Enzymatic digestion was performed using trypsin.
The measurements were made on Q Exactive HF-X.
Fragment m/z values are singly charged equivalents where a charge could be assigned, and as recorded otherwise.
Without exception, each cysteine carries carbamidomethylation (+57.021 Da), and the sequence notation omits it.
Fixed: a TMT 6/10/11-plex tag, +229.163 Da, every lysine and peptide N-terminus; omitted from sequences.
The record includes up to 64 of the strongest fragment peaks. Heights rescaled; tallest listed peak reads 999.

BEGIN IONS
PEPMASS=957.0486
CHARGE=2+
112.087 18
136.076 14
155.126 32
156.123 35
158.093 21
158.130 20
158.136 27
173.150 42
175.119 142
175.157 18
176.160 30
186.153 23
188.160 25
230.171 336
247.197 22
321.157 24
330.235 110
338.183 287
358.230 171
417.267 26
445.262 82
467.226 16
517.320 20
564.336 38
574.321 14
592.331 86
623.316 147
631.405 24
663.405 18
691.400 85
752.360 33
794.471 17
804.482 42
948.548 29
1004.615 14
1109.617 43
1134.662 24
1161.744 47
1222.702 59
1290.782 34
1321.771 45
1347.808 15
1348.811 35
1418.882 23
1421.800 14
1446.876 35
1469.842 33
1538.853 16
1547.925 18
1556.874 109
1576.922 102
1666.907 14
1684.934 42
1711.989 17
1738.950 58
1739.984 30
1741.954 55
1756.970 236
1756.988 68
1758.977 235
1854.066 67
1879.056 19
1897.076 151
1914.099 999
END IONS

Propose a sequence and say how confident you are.
QSFVLKEGVEYR - very high

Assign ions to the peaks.
112.087 (R-NH3 immonium) | 136.076 (Y immonium) | 158.093 (y(1)-NH3) | 175.119 (y(1)) | 230.171 (whole tag) | 321.157 (y(2)-NH3) | 330.235 (a(1)) | 338.183 (y(2)) | 358.230 (b(1)) | 417.267 (a(2)) | 445.262 (b(2)) | 467.226 (y(3)) | 564.336 (a(3)) | 574.321 (b(3)-H2O) | 592.331 (b(3)) | 623.316 (y(5)) | 663.405 (a(4)) | 691.400 (b(4)) | 752.360 (y(6)) | 804.482 (b(5)) | 1109.617 (y(7)) | 1161.744 (b(6)) | 1222.702 (y(8)) | 1290.782 (b(7)) | 1321.771 (y(9)) | 1347.808 (b(8)) | 1418.882 (a(9)) | 1446.876 (b(9)) | 1538.853 (y(11)-NH3)

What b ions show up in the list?
b1, b2, b3, b4, b5, b6, b7, b8 and b9.

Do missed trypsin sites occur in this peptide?
Missed sites: 1, after K6.

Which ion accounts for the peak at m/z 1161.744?
The m/z 1161.744 peak is b(6), meaning the first 6 residues (QSFVLK), charge 1+.